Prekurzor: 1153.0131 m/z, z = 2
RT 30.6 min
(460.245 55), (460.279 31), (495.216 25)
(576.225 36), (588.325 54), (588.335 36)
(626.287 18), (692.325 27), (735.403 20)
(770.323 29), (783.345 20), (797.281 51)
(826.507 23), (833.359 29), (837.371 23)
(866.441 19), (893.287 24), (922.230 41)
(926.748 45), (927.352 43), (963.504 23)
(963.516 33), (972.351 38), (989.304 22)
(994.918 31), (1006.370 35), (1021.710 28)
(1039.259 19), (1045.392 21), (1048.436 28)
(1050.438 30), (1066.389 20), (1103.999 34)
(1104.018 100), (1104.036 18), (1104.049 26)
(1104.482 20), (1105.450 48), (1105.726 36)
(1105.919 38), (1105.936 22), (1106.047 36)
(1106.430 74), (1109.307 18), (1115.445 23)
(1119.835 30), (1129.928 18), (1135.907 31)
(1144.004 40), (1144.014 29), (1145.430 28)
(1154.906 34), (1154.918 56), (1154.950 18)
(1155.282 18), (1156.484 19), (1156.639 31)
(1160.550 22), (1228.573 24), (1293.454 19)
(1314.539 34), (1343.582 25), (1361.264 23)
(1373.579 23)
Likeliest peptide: VISDSESDIGGS[Phospho]DVEFKPDTK, 70%; else VISDSES[Phospho]DIGGSDVEFKPDTK, 10%; else VIS[Phospho]DSESDIGGSDVEFKPDTK, 5%
The peaks do not settle the modification site.
Protein: DNA mismatch repair protein Msh6 (MSH6, P52701); Position in protein: 250-270; Precursor neutral mass: 2304.012 Da
Identified fragments (best match): {"1104.018": "parent-H3PO4++", "460.245": "y4", "1144.004": "parent-H2O++", "588.335": "y5", "963.516": "y8", "994.918": "y18-NH3++", "833.359": "b8", "1343.582": "b14-H3PO4", "735.403": "y6"}

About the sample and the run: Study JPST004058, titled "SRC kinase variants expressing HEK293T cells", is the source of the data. The sample material stems from Homo sapiens. Experimental condition: strain: HEK293T; material: cell lysate; extract: TiO2 phosphopeptide enrichment; genotype: GFP only (control). The proteins had been digested by trypsin.